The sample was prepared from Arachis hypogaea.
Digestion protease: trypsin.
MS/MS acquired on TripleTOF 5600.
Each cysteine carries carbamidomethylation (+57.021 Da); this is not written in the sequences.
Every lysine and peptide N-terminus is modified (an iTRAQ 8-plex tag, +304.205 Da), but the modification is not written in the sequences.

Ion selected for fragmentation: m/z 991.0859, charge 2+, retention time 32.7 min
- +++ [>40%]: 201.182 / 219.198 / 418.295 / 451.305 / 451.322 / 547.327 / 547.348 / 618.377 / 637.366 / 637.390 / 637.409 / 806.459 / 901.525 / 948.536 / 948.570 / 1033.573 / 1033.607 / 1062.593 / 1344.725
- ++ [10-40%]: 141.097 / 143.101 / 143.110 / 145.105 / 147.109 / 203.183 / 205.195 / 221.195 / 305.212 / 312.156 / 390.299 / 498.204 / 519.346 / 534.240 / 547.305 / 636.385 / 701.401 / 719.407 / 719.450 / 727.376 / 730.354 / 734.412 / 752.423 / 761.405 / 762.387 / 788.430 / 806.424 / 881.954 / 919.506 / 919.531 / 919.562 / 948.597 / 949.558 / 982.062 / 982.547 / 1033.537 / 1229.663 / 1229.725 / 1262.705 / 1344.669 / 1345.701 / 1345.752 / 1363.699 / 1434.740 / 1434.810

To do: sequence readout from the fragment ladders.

The precursor at m/z 991.0859, charge 2+, has a neutral mass of 1980.157 Da.

The y-ion series, read from the C-terminus, with a start of 19.018 (water plus a proton):
y1 451.322: +432.304 = K(+304.21)
y2 637.390: +186.068 = W
y3 752.423: +115.033 = D
y5 948.536: +196.113 = a gap that could be P + V
y6 1062.593: +114.057 = N
y8 1262.705: +200.112 = a gap that could be L/I + S, or T + V
Interval from the last y ion to the full peptide (MH+): 718.46 = an open gap

The b ions, taken from the N-terminus, build up from a proton (1.007):
b1 418.295: +417.288 = L/I with the terminal +304.21
b2 547.348: +129.053 = E
b3 618.377: +71.029 = A
b5 806.459: +188.082 = a gap that could be S + T
b6 919.531: +113.072 = L/I
b7 1033.573: +114.042 = N
b? 1344.725: +311.152 = an open gap
Going from the last b ion to the whole peptide (MH+ minus water): 618.43 = an open gap

Joining the ladders at b 618.377 and y 1262.705: 101.09 = T
Joining the ladders at b 806.459 and y 1262.705: 86.99 = S

Putting the steps together: LEATSLN[196.113 Da]DWK. This is not a full sequence. Any L could be I.

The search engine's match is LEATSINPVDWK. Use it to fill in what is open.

196.113 Da is PV, whose residues add up to 196.121.
Its calculated mass is 1980.114 Da, and the precursor gives 1980.157.

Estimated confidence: 99%
Fragment matches: y1 = 451.322, y2 = 637.390, y3 = 752.423, y5 = 948.536, y6 = 1062.593, y8 = 1262.705, y10 = 1434.810, b1 = 418.295, b2 = 547.348, b3 = 618.377, b5 = 806.459, b6 = 919.531, b7 = 1033.573, b9 = 1229.725, b10 = 1344.725, y3-H2O = 734.412, y9-H2O = 1345.752, b4-H2O = 701.401, b5-H2O = 788.430, b6-H2O = 901.525, a1 = 390.299, a2 = 519.346, prec-H2O++ = 982.062, prec-NH3++ = 982.547, PVD internal = 312.156, whole tag = 305.212